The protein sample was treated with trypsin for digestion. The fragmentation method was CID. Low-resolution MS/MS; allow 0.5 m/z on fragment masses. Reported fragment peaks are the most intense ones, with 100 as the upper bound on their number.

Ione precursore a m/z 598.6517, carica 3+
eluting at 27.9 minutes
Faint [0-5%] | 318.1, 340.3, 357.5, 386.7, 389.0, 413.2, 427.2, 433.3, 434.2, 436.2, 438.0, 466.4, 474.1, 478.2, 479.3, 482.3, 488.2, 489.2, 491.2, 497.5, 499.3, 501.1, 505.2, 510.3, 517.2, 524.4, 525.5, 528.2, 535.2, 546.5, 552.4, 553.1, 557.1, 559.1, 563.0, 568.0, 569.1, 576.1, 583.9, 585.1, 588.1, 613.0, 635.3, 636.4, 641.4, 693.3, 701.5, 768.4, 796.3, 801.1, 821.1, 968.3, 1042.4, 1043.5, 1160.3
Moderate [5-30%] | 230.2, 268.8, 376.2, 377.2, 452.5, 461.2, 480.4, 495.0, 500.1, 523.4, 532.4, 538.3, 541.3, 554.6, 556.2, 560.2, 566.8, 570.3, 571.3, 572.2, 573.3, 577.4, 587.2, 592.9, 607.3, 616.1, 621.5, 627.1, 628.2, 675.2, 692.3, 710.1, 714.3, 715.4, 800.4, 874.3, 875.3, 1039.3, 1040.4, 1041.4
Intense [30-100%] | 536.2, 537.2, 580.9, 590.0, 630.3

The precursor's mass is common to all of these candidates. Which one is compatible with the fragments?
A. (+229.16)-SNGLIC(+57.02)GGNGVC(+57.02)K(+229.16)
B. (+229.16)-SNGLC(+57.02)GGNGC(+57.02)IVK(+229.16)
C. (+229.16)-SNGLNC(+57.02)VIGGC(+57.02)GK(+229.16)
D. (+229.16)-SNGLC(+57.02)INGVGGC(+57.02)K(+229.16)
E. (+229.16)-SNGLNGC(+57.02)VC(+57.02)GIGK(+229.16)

A fits best. Matched b and y ion counts: 10 for A, 6 for B, 6 for C, 8 for D and 5 for E.

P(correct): 99%
Matched peaks:
| m/z | ion |
|---|---|
| 268.8 | y_2²⁺ |
| 376.2 | y_1 |
| 488.2 | b_3 |
| 536.2 | y_2 |
| 592.9 | parent-H2O³⁺ |
| 630.3 | b_11²⁺ |
| 635.3 | y_3 |
| 675.2 | y_4-NH3 |
| 692.3 | y_4 |
| 693.3 | y_4 13C |
| 714.3 | b_5 |
| 874.3 | b_6 |